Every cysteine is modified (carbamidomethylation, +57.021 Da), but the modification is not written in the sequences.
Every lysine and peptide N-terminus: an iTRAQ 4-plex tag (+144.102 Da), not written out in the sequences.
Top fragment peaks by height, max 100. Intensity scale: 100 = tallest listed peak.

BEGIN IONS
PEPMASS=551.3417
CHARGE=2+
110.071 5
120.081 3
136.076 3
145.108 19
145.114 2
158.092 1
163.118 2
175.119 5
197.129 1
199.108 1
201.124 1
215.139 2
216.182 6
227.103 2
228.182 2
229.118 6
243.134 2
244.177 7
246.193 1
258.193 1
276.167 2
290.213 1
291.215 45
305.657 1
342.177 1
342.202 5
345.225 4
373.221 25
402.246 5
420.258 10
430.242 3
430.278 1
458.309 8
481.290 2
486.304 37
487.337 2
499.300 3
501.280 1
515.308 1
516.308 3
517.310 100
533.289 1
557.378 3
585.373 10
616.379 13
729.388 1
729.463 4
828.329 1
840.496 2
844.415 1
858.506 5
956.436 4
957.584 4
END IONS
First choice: VELVPEK
Confidence in the match: 99%
Runners-up: none
Mods: only the fixed ones
Chemical formula: C45[13C]6H88N10[15N]2O14
Theoretical neutral mass: 1100.6685 Da
Precursor mass error: +0.3 ppm
Cleavages seen: 6 of 6
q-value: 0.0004
Protein match: Epididymal-specific lipocalin-8 (Lcn8, Q924P3)
Matched peaks:
145.108  tag ion
197.129  internal VP
199.108  internal PE-CO
215.139  internal EL-CO
216.182  a(1)+
227.103  internal PE
243.134  internal EL
244.177  b(1)+
291.215  y(1)+
342.202  internal ELV
345.225  a(2)+
373.221  b(2)+
402.246  y(2)-H2O+
420.258  y(2)+
458.309  a(3)+
486.304  b(3)+
499.300  y(3)-H2O+
517.310  y(3)+
557.378  a(4)+
585.373  b(4)+
616.379  y(4)+
729.463  y(5)+
840.496  y(6)-H2O+
858.506  y(6)+

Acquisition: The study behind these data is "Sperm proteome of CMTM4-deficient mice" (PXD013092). Species: Mus musculus. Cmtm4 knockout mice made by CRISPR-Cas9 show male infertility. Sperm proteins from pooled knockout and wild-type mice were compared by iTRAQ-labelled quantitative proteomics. Recorded for this sample: material: sperm; itraq mix: Cmtm4 knockout and wild type. Digestion of the proteins employed trypsin. Instrument of acquisition: Q Exactive.